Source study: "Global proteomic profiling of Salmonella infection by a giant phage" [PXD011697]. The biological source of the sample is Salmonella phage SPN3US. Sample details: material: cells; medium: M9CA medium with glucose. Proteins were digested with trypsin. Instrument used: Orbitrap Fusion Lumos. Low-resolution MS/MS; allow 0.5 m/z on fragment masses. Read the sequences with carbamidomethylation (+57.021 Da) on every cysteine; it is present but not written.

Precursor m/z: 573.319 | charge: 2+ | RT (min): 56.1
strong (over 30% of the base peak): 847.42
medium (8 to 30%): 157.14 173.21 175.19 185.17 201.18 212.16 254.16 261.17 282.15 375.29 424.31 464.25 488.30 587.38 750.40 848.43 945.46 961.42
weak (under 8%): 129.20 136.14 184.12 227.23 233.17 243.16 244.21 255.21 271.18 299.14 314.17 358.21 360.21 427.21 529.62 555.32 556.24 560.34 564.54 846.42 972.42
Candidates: {"SPNPYVLSLR": "99%"}
Modified residues: none; Elemental formula: C52H84N14O15; Monoisotopic mass: 1144.6241 Da; Intensity explained: 65%; Bond coverage: 7 of 9; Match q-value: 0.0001
What each peak is: 175.19 (y1), 375.29 (y3), 488.30 (y4), 587.38 (y5), 750.40 (y6), 847.42 (y7), 424.31 (y7²⁺), 961.42 (y8), 185.17 (b2), 299.14 (b3), 358.21 (y3-NH3), 282.15 (b3-NH3), 157.14 (a2 or y1-H2O), 564.54 (prec-H2O²⁺), 136.14 (immonium Y), 848.43 (y7+i)